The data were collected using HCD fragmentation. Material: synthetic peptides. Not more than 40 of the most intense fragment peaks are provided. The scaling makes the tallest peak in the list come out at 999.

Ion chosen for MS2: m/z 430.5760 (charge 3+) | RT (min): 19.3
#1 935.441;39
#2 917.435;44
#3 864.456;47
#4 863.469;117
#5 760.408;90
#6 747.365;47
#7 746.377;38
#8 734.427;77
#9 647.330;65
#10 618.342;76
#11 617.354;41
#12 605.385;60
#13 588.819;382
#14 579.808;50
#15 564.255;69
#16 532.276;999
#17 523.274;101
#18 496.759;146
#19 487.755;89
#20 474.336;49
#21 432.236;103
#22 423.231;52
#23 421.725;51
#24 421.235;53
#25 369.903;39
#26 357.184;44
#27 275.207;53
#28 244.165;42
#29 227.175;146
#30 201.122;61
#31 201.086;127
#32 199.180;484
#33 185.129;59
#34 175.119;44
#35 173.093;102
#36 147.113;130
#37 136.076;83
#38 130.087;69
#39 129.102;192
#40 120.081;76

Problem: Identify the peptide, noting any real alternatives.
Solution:
1. LLAEEEMAKKK [firm]

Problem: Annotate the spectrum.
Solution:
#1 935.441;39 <unknown>
#2 917.435;44 <unknown>
#3 864.456;47 <unknown>
#4 863.469;117 <y7>
#5 760.408;90 <unknown>
#6 747.365;47 <unknown>
#7 746.377;38 <unknown>
#8 734.427;77 <y6>
#9 647.330;65 <unknown>
#10 618.342;76 <unknown>
#11 617.354;41 <unknown>
#12 605.385;60 <y5>
#13 588.819;382 <y10++>
#14 579.808;50 <y10-H2O++>
#15 564.255;69 <unknown>
#16 532.276;999 <y9++>
#17 523.274;101 <y9-H2O++>
#18 496.759;146 <y8++>
#19 487.755;89 <y8-H2O++>
#20 474.336;49 <y4>
#21 432.236;103 <y7++>
#22 423.231;52 <y7-H2O++>
#23 421.725;51 <unknown>
#24 421.235;53 <unknown>
#25 369.903;39 <unknown>
#26 357.184;44 <unknown>
#27 275.207;53 <y2>
#28 244.165;42 <unknown>
#29 227.175;146 <b2>
#30 201.122;61 <unknown>
#31 201.086;127 <internal-AE>
#32 199.180;484 <a2>
#33 185.129;59 <internal-LA>
#34 175.119;44 <unknown>
#35 173.093;102 <internal-AE-CO>
#36 147.113;130 <y1>
#37 136.076;83 <unknown>
#38 130.087;69 <y1-NH3>
#39 129.102;192 <y1-H2O>
#40 120.081;76 <unknown>

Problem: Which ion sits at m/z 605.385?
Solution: Ion: y5. m/z: 605.385. Corresponds to the last 5 residues (MAKKK), charge 1+.